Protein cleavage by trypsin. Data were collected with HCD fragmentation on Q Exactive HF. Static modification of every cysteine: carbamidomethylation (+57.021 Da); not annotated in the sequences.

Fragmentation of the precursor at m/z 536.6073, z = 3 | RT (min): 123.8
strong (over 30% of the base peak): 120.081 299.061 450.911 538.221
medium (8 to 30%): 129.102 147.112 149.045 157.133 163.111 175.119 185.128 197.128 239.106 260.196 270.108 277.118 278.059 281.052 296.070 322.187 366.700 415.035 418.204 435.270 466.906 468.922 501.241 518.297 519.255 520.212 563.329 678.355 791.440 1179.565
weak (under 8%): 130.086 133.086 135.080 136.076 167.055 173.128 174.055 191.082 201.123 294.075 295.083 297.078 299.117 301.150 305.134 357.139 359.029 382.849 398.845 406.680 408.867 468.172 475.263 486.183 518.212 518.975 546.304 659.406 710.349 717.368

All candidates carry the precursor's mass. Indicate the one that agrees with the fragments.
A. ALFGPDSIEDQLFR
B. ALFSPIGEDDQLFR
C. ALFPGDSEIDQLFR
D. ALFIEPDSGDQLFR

(C)
Count of matched b and y ions: 6 for A, 6 for B, 8 for C and 6 for D.

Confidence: 0.99
Fragment annotation:
  120.081 imm F
  157.133 a2
  175.119 y1
  185.128 b2
  270.108 int PGD
  322.187 y2
  357.139 int PGDS
  435.270 y3
  486.183 int PGDSE
  546.304 y4-NH3
  563.329 y4
  678.355 y5
  791.440 y6
  1179.565 y10